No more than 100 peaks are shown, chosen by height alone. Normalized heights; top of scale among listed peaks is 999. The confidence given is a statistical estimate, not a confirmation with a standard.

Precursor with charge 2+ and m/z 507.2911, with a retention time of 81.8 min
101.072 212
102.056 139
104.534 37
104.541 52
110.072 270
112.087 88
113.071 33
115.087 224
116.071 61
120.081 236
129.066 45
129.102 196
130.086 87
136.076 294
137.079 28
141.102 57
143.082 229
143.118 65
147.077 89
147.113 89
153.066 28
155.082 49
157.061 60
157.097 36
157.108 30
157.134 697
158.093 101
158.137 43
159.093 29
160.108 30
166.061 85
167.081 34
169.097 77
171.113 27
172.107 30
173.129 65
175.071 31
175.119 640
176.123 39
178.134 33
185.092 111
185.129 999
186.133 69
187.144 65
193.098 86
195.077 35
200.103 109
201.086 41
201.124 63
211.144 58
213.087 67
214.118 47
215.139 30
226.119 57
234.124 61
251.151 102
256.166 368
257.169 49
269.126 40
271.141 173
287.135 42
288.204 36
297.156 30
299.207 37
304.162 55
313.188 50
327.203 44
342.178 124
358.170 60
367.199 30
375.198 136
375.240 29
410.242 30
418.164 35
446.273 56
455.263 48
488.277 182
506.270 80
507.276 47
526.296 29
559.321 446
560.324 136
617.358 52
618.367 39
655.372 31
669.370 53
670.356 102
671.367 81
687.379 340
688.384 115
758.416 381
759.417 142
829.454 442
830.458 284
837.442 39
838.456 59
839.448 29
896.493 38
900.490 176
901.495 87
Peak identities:
y1 +R 175.119
y2 +E 304.162
y3 +A 375.198
y5 +AL 559.321
y6 +Q 687.379
y7 +A 758.416
y8 +A 829.454
y9 +A 900.490
b2 +LA 185.129
b3 +A 256.166
b4 +A 327.203
b5 +Q 455.263
b6 +A 526.296
y1-18 157.108
y1-17 158.093
y2-17 287.135
y3-17 358.170
y6-18 669.370
y6-17 670.356
a2 157.134
a4 299.207
internal-AA-28 115.087
internal-AA 143.082
internal-AQ-28 172.107
internal-AQ 200.103
internal-AE 201.086
internal-AAA 214.118
internal-AAQ 271.141
internal-QAL 313.188
internal-AAAQ 342.178
Q immonium 101.072
E immonium 102.056
R-17 immonium 112.087
a2 iso1 158.137
y1 iso1 176.123
b2 iso1 186.133
b3 iso1 257.169
y5 iso1 560.324
y6 iso1 688.384
y7 iso1 759.417
y8 iso1 830.458
y9 iso1 901.495
Peptide candidates: {"LAAAQALAER": "near certain"}
Elemental formula: C43H76N14O14; Theoretical neutral mass: 1012.5665 Da; Error: +1.1 ppm; Cleavages seen: 9 of 9; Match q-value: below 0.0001; Source protein: Large ribosomal subunit protein bL9 (rplI, Q7WL32); Residues: 62-71; Measured neutral mass: 1012.568 Da; Order not shown by the fragments: none

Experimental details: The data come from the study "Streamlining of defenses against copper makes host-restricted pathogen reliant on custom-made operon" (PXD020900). Organism of origin: Bordetella bronchiseptica. Sample details: material: cells; medium: Stainer-Scholte medium. Peptides were produced with trypsin as the protease. Data acquired on Q Exactive.